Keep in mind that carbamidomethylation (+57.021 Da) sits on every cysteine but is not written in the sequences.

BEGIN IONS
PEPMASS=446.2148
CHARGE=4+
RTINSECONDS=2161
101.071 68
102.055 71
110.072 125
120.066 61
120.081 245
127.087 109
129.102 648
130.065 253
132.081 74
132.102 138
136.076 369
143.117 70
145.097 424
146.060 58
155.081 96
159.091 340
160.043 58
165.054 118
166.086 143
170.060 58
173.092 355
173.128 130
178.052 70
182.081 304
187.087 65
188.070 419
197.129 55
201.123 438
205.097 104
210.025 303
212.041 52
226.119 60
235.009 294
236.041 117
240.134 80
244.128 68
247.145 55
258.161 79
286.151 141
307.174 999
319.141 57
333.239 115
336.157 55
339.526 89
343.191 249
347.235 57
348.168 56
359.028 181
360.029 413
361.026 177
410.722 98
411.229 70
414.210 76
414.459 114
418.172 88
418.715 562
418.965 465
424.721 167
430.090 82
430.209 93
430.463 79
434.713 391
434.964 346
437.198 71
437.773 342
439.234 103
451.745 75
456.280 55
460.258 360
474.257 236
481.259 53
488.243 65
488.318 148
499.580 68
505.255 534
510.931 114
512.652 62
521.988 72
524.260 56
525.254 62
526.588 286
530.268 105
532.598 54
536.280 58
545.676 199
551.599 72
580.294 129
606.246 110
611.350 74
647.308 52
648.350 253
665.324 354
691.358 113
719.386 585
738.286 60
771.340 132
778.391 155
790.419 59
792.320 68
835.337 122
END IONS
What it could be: {"REKRDYVPDRM(ox)DW": "98%"}
Protein: YLP motif-containing protein 1 (YLPM1, P49750)
Position in protein: 1384-1396
Peak identities:
imm. E 102.055
imm. Y 136.076
imm. W 159.091
y1-H2O+ 187.087
y1+ 205.097
b2+ 286.151
b5++ 343.191
y6++ 418.172
b6++ 424.721
b10+++ 439.234
b7++ 474.257
b11+++ 488.243
b12+++ 526.588
b9++ 580.294
y5+ 738.286
y6-CH4SO+ 771.340
y6+ 835.337

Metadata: The sample analysed here came from Homo sapiens. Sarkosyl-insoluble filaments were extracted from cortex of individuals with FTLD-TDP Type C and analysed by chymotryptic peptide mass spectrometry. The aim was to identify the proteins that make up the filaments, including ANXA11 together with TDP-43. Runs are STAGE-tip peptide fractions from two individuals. Recorded for this sample: material: prefrontal cortex, sarkosyl-insoluble filament extract; clinical group: FTLD-TDP type C; extract: sarkosyl-insoluble, chymotrypsin digest; fraction: 2. Enzyme: chymotrypsin. MS/MS on Q Exactive Plus, fragmentation by HCD.